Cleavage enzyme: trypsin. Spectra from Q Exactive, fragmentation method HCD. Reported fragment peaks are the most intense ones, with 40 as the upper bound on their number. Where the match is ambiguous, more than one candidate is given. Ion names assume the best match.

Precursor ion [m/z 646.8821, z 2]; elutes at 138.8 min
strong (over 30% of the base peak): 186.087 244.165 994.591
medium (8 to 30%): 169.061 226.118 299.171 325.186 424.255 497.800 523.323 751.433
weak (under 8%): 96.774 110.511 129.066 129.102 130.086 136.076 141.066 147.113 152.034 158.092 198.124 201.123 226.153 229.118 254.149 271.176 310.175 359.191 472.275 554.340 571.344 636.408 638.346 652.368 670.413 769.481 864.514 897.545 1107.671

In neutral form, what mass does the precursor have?
1291.750 Da [(m/z − 1.00728) × 2].

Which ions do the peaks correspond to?
y1 +K at 147.113; y2 +P at 244.165; y3 +D at 359.191; y4 +I at 472.275; y5 +V at 571.344; y6 +V at 670.413; y7 +V at 769.481; y8 +Q at 897.545; y9 +P at 994.591; y9++ at 497.800; y10 +I at 1107.671; y10++ at 554.340; b2 +GQ at 186.087; b3 +I at 299.171; y1-H2O at 129.102; y1-NH3 at 130.086; y2-H2O at 226.153; b2-NH3 at 169.061; a2 at 158.092; a3 at 271.176; internal PQ-CO at 198.124; internal ID-CO at 201.123; internal PQ at 226.118; internal ID at 229.118; internal PQV at 325.186; internal PQVV at 424.255; internal PQVVV at 523.323; internal PQVVVI at 636.408

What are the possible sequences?
1) GQIPQVVVIDPK, 0.99

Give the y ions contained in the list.
y1, y2, y3, y4, y5, y6, y7, y8, y9 and y10.

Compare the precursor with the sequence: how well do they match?
The error is -0.3 ppm relative to the theoretical m/z of 646.8823.

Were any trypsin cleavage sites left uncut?
Missed sites: 0.